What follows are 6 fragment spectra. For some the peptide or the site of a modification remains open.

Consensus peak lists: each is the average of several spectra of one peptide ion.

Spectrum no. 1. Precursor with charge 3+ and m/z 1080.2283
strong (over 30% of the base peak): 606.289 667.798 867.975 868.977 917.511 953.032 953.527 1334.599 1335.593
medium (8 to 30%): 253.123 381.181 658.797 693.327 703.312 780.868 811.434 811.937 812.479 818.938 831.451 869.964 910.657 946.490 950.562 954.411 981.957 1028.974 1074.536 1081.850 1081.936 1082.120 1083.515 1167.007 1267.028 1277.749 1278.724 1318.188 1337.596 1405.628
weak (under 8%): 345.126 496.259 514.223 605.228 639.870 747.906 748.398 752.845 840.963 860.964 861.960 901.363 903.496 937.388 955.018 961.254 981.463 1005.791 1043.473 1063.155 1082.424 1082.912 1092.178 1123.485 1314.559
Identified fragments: 253.123 [y2] | 381.181 [y3] | 606.289 [y5] | 693.327 [y6] | 1123.485 [y10] | 1334.599 [y13] | 667.798 [y13 2+] | 1405.628 [y14] | 703.312 [y14 2+] | 752.845 [y15 2+] | 981.463 [y19 2+] | 1277.749 [b12] | 811.434 [b15 2+] | 867.975 [b16 2+] | 917.511 [b17 2+] | 953.032 [b18 2+] | 658.797 [y13-H2O 2+] | 1074.536 [prec-NH3 3+] | 514.223 [PGGSSQ internal] | 811.937 [b15 2+ M+1] | 953.527 [b18 2+ M+1] | 981.957 [y19 2+ M+1] | 1335.593 [y13 M+1]
ID: ILTELAVTHSLVSEQIVAPGGSSQQSPQQPH
Estimated confidence: fairly confident, 90%

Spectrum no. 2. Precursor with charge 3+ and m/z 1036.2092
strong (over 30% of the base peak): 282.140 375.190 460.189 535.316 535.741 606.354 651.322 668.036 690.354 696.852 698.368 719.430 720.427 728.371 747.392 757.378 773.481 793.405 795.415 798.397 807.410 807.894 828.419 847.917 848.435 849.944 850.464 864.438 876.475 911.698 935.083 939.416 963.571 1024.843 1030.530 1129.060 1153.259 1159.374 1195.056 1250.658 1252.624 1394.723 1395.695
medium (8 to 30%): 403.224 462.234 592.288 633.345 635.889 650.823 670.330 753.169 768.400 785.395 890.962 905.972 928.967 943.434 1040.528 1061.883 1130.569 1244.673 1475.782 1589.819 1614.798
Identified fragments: 535.316 [y5] | 606.354 [y6] | 719.430 [y7] | 850.464 [y8] | 963.571 [y9] | 1250.658 [y12] | 1394.723 [y14] | 747.392 [y15 2+] | 375.190 [b3] | 828.419 [b8] | 1475.782 [y15-H2O] | 1030.530 [prec-NH3 3+]
ID: LFNAPLGDAETAVGVGTVGSSEAIMLAGLAFK
Estimated confidence: fairly confident, 90%

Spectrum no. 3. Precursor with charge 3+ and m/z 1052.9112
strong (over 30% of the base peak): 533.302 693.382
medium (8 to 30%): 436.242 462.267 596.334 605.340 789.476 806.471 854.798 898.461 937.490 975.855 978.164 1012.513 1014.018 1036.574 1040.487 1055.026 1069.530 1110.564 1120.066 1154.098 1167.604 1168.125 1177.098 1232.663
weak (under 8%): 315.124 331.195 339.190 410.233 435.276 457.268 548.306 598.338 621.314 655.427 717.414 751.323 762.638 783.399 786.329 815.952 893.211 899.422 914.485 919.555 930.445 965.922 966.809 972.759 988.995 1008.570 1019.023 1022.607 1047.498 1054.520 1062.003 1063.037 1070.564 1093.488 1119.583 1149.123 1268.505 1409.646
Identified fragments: 331.195 [y4] | 596.334 [y7] | 693.382 [y8] | 806.471 [y9] | 919.555 [y10] | 898.461 [b16 2+] | 1012.513 [b18 2+] | 1119.583 [b20 2+] | 1232.663 [b22 2+] | 1110.564 [b20-H2O 2+] | 1167.604 [b21-NH3 2+] | 410.233 [PAVAA internal] | 457.268 [EITL internal] | 462.267 [PPPAV internal] | 533.302 [PPPAVA internal]
ID: ILTYEGELLLQGVHDNVEITLLPPPAVAAA
Estimated confidence: tentative, 60%

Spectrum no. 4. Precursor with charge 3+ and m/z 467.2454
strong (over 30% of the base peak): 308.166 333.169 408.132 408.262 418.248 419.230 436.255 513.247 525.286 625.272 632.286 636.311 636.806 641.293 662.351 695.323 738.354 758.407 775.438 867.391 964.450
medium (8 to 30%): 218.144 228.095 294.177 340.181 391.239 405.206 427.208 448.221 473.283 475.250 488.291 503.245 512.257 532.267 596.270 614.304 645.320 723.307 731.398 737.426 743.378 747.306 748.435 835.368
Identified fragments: 218.144 [y2] | 333.169 [y3] | 625.272 [y5] | 738.354 [y6] | 867.391 [y7] | 964.450 [y8] | 636.311 [y11 2+] | 436.255 [b4] | 662.351 [b6] | 775.438 [b7] | 418.248 [b4-H2O] | 419.230 [b4-NH3] | 645.320 [b6-NH3] | 758.407 [b7-NH3] | 408.262 [a4] | 308.166 [GLH internal] | 340.181 [PEI internal] | 408.132 [YED internal] | 503.245 [PEIY internal] | 632.286 [PEIYE internal] | 747.306 [PEIYED internal] | 636.806 [y11 2+ M+1]
ID: KGLHPEIYEDAK
Estimated confidence: confident, 99%

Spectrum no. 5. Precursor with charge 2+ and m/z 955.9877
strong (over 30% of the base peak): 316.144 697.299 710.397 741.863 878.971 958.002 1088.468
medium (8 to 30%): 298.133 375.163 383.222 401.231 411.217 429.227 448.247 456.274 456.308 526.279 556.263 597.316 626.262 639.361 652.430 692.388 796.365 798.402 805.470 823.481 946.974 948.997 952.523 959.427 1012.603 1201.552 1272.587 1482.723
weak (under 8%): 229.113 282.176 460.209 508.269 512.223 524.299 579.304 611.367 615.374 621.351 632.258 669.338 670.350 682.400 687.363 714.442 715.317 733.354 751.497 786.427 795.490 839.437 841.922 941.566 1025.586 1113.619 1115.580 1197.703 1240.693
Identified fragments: 375.163 [y4] | 512.223 [y5] | 626.262 [y6] | 697.299 [y7] | 796.365 [y8] | 959.427 [y9] | 1088.468 [y10] | 1201.552 [y11] | 1272.587 [y12] | 1482.723 [y14] | 741.863 [y14 2+] | 798.402 [y15 2+] | 841.922 [y16 2+] | 229.113 [b2] | 316.144 [b3] | 429.227 [b4] | 526.279 [b5] | 639.361 [b6] | 710.397 [b7] | 823.481 [b8] | 952.523 [b9] | 1115.580 [b10] | 733.354 [y14-NH3 2+] | 298.133 [b3-H2O] | 411.217 [b4-H2O] | 508.269 [b5-H2O] | 621.351 [b6-H2O] | 692.388 [b7-H2O] | 805.470 [b8-H2O] | 401.231 [a4] | 611.367 [a6] | 682.400 [a7] | 795.490 [a8] | 946.974 [prec-H2O 2+] | 282.176 [PLA internal] | 524.299 [PLAIE internal] | 687.363 [PLAIEY internal]
ID: IDSLPLAIEYVANHPMAG
Estimated confidence: confident, 99%

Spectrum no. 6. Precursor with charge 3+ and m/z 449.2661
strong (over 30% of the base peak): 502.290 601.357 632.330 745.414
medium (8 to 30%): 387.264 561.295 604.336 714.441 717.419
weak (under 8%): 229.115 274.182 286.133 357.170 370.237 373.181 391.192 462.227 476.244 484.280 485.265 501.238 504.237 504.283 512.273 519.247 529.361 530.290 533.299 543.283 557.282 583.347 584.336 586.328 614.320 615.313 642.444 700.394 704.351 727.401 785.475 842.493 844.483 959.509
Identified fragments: 274.182 [y2] | 387.264 [y3] | 502.290 [y4] | 601.357 [y5] | 714.441 [y6] | 785.475 [y7] | 842.493 [y8] | 391.192 [b3] | 561.295 [b5] | 632.330 [b6] | 745.414 [b7] | 844.483 [b8] | 959.509 [b9] | 586.328 [b11 2+] | 370.237 [y3-NH3] | 484.280 [y4-H2O] | 485.265 [y4-NH3] | 583.347 [y5-H2O] | 584.336 [y5-NH3] | 373.181 [b3-H2O] | 543.283 [b5-H2O] | 614.320 [b6-H2O] | 615.313 [b6-NH3] | 727.401 [b7-H2O] | 533.299 [a5] | 604.336 [a6] | 717.419 [a7] | 229.115 [DL internal] | 286.133 [DLG internal] | 357.170 [DLGA internal]
ID: KFDLGALVDLVR
Estimated confidence: confident, 99%

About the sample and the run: Sample origin: Zea mays. Fragmentation = CID.